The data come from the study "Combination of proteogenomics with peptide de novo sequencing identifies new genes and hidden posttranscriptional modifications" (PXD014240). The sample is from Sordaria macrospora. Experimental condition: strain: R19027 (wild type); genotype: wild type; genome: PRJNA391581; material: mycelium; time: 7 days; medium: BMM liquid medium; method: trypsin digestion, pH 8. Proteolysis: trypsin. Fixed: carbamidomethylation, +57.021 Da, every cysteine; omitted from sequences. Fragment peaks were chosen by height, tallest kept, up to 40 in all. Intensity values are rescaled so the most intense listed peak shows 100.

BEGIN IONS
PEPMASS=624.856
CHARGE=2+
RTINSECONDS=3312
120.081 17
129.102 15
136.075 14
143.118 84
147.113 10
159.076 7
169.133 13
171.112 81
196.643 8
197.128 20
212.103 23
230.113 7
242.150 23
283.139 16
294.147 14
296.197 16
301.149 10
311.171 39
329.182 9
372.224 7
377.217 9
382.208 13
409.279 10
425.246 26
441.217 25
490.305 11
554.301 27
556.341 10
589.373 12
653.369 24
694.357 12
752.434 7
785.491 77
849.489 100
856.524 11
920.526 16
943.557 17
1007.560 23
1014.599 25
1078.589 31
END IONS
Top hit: AVASAPVVLFM[Oxidation]K (prob. 0.99)
PTMs: oxidation on M11
Chemical formula: C58H97N13O15S
Share of listed intensity explained: 92%
From protein: Monothiol glutaredoxin-5, mitochondrial (SMACR_04488, A0A8S9A1R8)
Residues: 48-59
Protein's organism: Sordaria macrospora
Measured neutral mass: 1247.697 Da
Order not fixed by the main ion series: A1-V2
Matched peaks:
- 147.11: y1 +K
- 294.15: y2 +M[Oxidation]
- 441.22: y3 +F
- 554.30: y4 +L
- 653.37: y5 +V
- 752.43: y6 +V
- 849.49: y7 +P
- 425.25: y7++
- 920.53: y8 +A
- 1007.56: y9 +S
- 1078.59: y10 +A
- 171.11: b2 +AV
- 242.15: b3 +A
- 329.18: b4 +S
- 129.10: y1-H2O
- 377.22: y3-CH4SO
- 490.31: y4-CH4SO
- 589.37: y5-CH4SO
- 785.49: y7-CH4SO
- 856.52: y8-CH4SO
- 943.56: y9-CH4SO
- 1014.60: y10-CH4SO
- 311.17: b4-H2O
- 382.21: b5-H2O
- 143.12: a2
- 159.08: int AS
- 169.13: int PV-CO
- 197.13: int PV
- 212.10: int ASA-H2O
- 230.11: int ASA
- 296.20: int PVV
- 409.28: int PVVL
- 120.08: imm(F)